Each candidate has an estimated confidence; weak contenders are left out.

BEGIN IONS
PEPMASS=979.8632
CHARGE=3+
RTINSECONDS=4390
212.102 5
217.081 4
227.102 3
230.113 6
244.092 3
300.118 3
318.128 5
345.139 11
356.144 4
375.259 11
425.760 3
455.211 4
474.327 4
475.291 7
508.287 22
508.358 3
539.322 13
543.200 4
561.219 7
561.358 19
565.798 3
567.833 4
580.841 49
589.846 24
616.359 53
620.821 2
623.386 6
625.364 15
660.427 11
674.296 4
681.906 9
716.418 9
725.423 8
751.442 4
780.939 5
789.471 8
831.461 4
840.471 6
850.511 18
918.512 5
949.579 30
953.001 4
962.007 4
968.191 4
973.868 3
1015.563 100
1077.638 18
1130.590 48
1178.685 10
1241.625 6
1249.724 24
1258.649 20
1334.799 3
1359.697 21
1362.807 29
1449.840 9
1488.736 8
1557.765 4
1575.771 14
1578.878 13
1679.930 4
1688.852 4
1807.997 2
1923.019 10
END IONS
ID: IIADDMISRYALSEKSQVELSTQVIK
Confidence in the match: toss-up
Neutral mass: 2936.568 Da
Annotated peaks: 616.359 y11++, 1923.019 y17, 953.001 y17-H2O++, 1688.852 b15-H2O, 962.007 y17++, 973.868 parent-H2O+++

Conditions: The biological material was derived from Homo sapiens. The experiment used HCD for fragmentation.